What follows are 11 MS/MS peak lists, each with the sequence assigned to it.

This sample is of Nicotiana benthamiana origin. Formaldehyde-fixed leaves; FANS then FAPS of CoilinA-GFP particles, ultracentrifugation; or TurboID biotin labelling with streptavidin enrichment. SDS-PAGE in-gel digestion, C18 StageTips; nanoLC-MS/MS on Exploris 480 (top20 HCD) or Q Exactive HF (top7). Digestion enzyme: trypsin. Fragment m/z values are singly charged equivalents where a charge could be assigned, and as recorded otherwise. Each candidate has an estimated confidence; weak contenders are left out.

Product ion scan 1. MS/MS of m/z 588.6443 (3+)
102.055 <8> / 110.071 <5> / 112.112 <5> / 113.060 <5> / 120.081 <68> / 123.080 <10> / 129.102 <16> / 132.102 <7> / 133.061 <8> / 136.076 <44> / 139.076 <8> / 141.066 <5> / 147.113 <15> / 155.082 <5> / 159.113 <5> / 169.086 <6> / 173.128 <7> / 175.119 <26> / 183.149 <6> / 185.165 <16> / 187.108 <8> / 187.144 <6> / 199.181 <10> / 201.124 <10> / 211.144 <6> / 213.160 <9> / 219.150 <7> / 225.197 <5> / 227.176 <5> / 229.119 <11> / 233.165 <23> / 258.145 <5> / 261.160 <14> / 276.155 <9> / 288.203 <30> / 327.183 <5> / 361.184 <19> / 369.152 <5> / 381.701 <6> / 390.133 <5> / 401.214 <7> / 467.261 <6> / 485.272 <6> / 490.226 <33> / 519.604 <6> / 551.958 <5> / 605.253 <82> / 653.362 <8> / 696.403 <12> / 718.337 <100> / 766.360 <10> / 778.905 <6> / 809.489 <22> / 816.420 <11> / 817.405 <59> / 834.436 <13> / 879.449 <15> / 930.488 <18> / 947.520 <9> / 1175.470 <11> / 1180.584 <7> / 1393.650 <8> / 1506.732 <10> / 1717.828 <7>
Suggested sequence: VSLGQVSYLVLDEADR
Confidence: confident
Lower-ranked matches: nothing close
Modifications: none | Error: +0.5 ppm | Explained intensity: 55% | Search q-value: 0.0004
Ions assigned: 102.06 = imm. E; 136.08 = imm. Y; 159.11 = a2; 173.13 = int SL-CO; 175.12 = y1; 185.17 = int LV-CO; 187.11 = b2; 201.12 = int SL; 213.16 = int LV; 229.12 = int LD; 258.15 = int SLG; 361.18 = y3; 467.26 = b5-H2O; 485.27 = b5; 490.23 = y4; 605.25 = y5; 653.36 = b7-H2O; 718.34 = y6; 816.42 = b8-H2O; 817.41 = y7; 834.44 = b8; 930.49 = y8; 947.52 = b9; 1180.58 = y10

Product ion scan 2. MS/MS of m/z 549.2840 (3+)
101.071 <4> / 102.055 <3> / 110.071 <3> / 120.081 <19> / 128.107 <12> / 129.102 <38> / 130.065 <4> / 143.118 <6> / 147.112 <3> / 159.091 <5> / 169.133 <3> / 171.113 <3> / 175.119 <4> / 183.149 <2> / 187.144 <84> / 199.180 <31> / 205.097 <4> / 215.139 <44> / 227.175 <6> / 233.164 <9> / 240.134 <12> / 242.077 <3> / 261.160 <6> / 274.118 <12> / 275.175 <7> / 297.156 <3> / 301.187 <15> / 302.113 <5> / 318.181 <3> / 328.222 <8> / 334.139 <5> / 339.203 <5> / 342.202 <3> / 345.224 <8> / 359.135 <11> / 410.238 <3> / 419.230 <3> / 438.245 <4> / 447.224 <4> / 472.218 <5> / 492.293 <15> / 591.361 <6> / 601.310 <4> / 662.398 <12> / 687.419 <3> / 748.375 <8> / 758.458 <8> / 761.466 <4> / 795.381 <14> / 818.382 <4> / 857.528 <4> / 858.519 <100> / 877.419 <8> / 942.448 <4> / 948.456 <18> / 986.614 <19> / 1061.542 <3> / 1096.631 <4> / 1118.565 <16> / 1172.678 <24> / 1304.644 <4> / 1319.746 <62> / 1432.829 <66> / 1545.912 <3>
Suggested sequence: LIDWGLAEFYHPGK
Confidence: confident
Lower-ranked matches: nothing close
Modifications: none | Error: +0.1 ppm | Explained intensity: 23% | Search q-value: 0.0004
Ions assigned: 102.06 = imm. E; 110.07 = imm. H; 120.08 = imm. F; 129.10 = y1-H2O; 147.11 = y1; 159.09 = imm. W; 199.18 = a2; 227.18 = b2; 301.19 = y3; 342.20 = b3; 438.25 = y4; 601.31 = y5; 748.38 = y6; 877.42 = y7; 948.46 = y8; 1061.54 = y9; 1118.57 = y10; 1304.64 = y11

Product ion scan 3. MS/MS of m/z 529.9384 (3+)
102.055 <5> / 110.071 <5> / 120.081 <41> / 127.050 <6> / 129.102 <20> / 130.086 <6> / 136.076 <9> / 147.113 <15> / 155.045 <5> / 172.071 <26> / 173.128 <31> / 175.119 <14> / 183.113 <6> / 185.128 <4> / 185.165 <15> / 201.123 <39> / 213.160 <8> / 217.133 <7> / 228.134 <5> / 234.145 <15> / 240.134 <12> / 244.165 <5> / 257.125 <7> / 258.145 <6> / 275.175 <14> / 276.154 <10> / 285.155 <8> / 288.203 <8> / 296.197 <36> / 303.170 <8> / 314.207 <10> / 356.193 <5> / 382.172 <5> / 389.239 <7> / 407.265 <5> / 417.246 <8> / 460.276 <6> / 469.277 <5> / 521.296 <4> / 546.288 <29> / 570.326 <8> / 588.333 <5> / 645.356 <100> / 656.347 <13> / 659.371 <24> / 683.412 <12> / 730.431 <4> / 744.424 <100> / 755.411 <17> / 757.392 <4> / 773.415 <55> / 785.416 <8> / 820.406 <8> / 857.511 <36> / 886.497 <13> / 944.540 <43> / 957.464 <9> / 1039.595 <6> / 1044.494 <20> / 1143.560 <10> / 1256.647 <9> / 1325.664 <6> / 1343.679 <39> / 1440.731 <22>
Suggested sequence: FPSLVSHQESLESK
Confidence: confident
Lower-ranked matches: nothing close
Modifications: none | Error: -0.4 ppm | Explained intensity: 23% | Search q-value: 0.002
Ions assigned: 102.06 = imm. E; 110.07 = imm. H; 120.08 = imm. F; 129.10 = y1-H2O; 130.09 = y1-NH3; 147.11 = y1; 217.13 = a2; 234.15 = y2; 820.41 = y7; 957.46 = y8; 1044.49 = y9; 1143.56 = y10; 1256.65 = y11; 1325.66 = y12-H2O; 1343.68 = y12; 1440.73 = y13

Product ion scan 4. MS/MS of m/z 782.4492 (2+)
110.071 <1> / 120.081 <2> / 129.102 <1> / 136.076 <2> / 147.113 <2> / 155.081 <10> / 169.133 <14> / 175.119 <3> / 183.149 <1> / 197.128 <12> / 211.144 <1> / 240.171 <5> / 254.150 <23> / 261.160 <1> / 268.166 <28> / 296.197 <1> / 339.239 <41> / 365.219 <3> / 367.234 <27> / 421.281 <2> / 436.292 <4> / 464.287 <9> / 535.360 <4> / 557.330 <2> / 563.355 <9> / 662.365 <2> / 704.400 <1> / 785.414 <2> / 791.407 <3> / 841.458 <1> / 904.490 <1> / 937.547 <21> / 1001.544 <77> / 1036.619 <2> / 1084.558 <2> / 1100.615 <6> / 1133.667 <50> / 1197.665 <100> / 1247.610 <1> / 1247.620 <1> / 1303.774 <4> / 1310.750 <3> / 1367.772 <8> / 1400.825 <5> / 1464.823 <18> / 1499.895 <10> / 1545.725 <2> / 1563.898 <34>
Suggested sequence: VPGLPVPIENM[+15.9949]ILR
Confidence: confident
Lower-ranked matches: nothing close
Modifications: oxidation on M11 | Error: -1.0 ppm | Explained intensity: 93% | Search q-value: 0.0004
Ions assigned: 155.08 = int PG; 169.13 = a2; 175.12 = y1; 183.15 = int LP-CO; 197.13 = b2; 211.14 = int LP; 254.15 = b3; 268.17 = int PGL; 339.24 = a4; 365.22 = int PGLP; 367.23 = b4; 436.29 = a5; 464.29 = b5; 535.36 = a6; 563.36 = b6; 662.37 = y5; 791.41 = y6; 904.49 = y7; 937.55 = y8-CH4SO; 1001.54 = y8; 1036.62 = y9-CH4SO; 1100.62 = y9; 1133.67 = y10-CH4SO; 1197.67 = y10; 1303.77 = y12-CH4SO; 1310.75 = y11; 1367.77 = y12; 1400.83 = y13-CH4SO; 1464.82 = y13; 1563.90 = parent

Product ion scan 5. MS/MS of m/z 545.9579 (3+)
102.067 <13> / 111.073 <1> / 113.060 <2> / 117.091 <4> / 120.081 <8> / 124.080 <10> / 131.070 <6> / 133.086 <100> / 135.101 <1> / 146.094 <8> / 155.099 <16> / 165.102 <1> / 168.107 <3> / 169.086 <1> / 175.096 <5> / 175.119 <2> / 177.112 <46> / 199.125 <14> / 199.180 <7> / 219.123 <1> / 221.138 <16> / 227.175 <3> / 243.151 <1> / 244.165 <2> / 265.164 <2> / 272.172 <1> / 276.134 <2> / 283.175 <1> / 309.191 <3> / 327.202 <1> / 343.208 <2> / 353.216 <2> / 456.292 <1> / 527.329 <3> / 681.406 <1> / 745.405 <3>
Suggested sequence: LLFQELM[+15.9949]AM[+15.9949]AIAPR
Confidence: probable
Lower-ranked matches: nothing close
Modifications: oxidation on M7 and oxidation on M9 | Error: -0.3 ppm | Explained intensity: 10% | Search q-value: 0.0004
Ions assigned: 120.08 = imm. F; 175.12 = y1; 199.18 = a2; 227.18 = b2; 272.17 = y2; 343.21 = y3; 456.29 = y4; 527.33 = y5; 681.41 = y7-CH4SO; 745.41 = y7

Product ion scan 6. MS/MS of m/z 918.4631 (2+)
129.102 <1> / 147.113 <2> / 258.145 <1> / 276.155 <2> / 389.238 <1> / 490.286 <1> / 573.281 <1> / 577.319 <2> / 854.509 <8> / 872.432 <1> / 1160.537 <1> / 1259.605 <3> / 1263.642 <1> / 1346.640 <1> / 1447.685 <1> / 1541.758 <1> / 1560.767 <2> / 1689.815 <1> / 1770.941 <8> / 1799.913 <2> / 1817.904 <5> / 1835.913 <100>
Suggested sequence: [+42.0106]-M[+15.9949]RINPTTSGSGVSTLEK
Confidence: confident
Lower-ranked matches: nothing close
Modifications: acetylation on the N-terminus and oxidation on M1 | Error: +1.2 ppm | Explained intensity: 84% | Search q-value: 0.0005
Ions assigned: 129.10 = y1-H2O; 147.11 = y1; 258.15 = y2-H2O; 276.16 = y2; 389.24 = y3; 490.29 = y4; 573.28 = b4; 577.32 = y5; 872.43 = b7; 1160.54 = b11; 1259.61 = b12; 1263.64 = y13; 1346.64 = b13; 1447.69 = b14; 1560.77 = b15; 1689.82 = b16; 1835.91 = parent

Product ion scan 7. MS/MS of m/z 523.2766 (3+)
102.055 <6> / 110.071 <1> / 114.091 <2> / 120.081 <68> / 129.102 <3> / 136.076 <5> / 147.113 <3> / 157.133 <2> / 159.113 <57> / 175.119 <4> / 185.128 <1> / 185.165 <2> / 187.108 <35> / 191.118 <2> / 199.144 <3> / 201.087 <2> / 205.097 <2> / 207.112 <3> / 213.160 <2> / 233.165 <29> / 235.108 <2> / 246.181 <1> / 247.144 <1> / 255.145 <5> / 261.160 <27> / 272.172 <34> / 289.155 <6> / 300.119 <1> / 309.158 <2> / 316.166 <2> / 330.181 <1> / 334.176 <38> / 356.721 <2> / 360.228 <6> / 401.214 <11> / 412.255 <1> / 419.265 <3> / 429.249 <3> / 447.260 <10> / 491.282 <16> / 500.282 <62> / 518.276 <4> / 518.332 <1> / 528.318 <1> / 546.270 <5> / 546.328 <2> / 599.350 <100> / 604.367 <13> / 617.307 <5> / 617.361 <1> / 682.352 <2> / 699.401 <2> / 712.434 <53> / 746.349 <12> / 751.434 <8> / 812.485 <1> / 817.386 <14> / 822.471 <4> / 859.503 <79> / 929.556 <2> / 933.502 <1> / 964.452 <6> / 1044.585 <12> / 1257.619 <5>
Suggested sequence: M[+15.9949]REIAEAFLGSTVK
Confidence: confident
Lower-ranked matches: nothing close
Modifications: oxidation on M1 | Error: +0.2 ppm | Explained intensity: 22% | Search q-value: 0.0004
Ions assigned: 102.06 = imm. E; 120.08 = imm. F; 129.10 = y1-H2O; 147.11 = y1; 246.18 = y2; 309.16 = b5++; 491.28 = y5; 518.28 = a4; 546.27 = b4; 604.37 = y6; 617.31 = b5; 682.35 = b6-CH4SO; 746.35 = b6; 751.43 = y7; 817.39 = b7; 822.47 = y8; 933.50 = y9-H2O; 964.45 = b8

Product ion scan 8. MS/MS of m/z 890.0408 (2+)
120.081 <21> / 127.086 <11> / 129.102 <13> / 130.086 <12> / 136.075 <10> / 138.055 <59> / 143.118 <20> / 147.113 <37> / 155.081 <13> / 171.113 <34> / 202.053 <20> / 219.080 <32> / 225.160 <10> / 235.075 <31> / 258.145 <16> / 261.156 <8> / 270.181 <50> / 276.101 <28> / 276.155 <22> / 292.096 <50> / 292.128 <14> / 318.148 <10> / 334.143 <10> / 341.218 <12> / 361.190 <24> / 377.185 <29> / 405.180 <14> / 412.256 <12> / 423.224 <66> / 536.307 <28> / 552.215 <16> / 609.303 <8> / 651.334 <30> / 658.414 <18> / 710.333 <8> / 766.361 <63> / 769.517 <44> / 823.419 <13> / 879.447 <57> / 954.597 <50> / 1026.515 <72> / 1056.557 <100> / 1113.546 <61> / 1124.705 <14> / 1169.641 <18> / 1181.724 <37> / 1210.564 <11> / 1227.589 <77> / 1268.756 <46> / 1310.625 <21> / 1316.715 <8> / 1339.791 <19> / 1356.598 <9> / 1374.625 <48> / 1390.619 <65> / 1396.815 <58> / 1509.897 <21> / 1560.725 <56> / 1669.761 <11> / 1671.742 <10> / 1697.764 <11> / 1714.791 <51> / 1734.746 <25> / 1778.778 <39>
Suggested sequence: VAVLGASGGIGQPLSLLVK
Confidence: confident
Lower-ranked matches: nothing close
Modifications: none | Error: +0.3 ppm | Explained intensity: 24% | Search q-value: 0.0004
Ions assigned: 129.10 = y1-H2O; 130.09 = y1-NH3; 143.12 = a2; 147.11 = y1; 171.11 = b2; 270.18 = b3; 341.22 = int AVLG; 769.52 = y7; 954.60 = y9; 1124.71 = y11; 1181.72 = y12; 1268.76 = y13; 1339.79 = y14; 1396.82 = y15; 1509.90 = y16

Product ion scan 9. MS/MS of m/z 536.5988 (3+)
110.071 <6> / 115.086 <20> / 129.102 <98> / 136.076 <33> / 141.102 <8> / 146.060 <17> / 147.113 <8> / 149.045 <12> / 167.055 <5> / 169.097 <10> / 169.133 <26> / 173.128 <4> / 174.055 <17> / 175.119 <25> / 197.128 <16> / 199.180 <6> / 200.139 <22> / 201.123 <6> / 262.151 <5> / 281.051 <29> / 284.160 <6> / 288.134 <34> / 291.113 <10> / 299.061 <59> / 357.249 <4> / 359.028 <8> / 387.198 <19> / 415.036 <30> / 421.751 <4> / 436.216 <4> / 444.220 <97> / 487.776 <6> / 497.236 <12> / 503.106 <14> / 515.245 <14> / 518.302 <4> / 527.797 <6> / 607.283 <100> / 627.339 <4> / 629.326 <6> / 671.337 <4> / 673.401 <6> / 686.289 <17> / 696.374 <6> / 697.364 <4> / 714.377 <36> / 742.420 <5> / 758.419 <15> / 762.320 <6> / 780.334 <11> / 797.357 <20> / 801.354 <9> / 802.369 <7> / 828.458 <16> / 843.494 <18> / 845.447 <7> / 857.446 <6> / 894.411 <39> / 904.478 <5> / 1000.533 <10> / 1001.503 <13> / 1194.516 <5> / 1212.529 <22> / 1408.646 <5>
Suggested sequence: AKTVSSGSPWYGPDR
Confidence: probable
Lower-ranked matches: nothing close
Modifications: none | Error: +0.4 ppm | Explained intensity: 29% | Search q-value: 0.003 | Protein: Chlorophyll a-b binding protein 40, chloroplastic (CAB40, P27495)
Ions assigned: 136.08 = imm. Y; 175.12 = y1; 200.14 = b2; 284.16 = b3-NH3; 387.20 = y3; 444.22 = y4; 607.28 = y5; 1001.50 = b10; 1408.65 = y13

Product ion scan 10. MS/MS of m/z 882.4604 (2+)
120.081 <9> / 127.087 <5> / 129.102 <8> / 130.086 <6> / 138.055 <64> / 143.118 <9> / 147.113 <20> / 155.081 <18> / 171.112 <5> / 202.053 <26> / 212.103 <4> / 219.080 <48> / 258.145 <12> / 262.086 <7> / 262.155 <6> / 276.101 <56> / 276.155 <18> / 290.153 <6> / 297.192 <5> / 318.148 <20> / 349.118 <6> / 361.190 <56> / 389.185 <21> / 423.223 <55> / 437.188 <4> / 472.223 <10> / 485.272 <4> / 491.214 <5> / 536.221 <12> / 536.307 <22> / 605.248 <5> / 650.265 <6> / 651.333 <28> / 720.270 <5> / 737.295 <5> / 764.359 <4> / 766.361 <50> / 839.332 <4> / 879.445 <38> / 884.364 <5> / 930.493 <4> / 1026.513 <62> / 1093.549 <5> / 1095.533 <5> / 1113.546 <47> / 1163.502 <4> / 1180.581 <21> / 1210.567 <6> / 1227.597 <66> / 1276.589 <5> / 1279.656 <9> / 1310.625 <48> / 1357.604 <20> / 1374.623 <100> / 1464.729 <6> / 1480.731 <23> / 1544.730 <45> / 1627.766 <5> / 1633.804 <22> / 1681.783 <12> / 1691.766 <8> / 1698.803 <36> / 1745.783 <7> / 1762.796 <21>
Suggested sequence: VSLGQVSYLVLDEADR
Confidence: probable
Lower-ranked matches: nothing close
Modifications: none | Error: -2.2 ppm | Explained intensity: 5% | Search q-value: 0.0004
Ions assigned: 472.22 = y4-H2O; 485.27 = b5; 605.25 = y5; 930.49 = y8; 1093.55 = y9; 1180.58 = y10; 1279.66 = y11; 1464.73 = y13

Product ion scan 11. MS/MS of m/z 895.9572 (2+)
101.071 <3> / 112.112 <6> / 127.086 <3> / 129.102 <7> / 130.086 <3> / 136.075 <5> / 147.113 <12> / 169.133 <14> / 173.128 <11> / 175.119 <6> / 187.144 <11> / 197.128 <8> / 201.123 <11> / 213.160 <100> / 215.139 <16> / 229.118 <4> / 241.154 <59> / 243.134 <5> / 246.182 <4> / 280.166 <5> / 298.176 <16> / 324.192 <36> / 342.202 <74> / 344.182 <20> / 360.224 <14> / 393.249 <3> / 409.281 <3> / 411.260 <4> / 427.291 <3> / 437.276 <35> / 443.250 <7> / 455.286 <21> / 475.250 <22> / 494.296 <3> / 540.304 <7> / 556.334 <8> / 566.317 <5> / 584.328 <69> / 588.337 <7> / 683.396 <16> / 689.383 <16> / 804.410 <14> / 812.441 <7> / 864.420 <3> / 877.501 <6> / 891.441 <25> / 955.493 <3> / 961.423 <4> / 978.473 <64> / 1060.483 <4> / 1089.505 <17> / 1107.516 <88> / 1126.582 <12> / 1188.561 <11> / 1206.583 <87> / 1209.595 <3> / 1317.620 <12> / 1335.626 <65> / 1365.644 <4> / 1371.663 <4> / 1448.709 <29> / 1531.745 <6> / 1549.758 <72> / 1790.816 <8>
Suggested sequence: TITLEVENSDTIDNVK
Confidence: probable
Lower-ranked matches: nothing close
Modifications: none | Error: +3.0 ppm | Explained intensity: 15% | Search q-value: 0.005 | Protein: Polyubiquitin-like (LOC107777155, A0A1S3YK64)
Ions assigned: 129.10 = y1-H2O; 130.09 = y1-NH3; 147.11 = y1; 187.14 = a2; 197.13 = b2-H2O; 215.14 = b2; 246.18 = y2; 298.18 = b3-H2O; 360.22 = y3; 411.26 = b4-H2O; 475.25 = y4; 540.30 = b5-H2O; 588.34 = y5; 689.38 = y6; 804.41 = y7; 891.44 = y8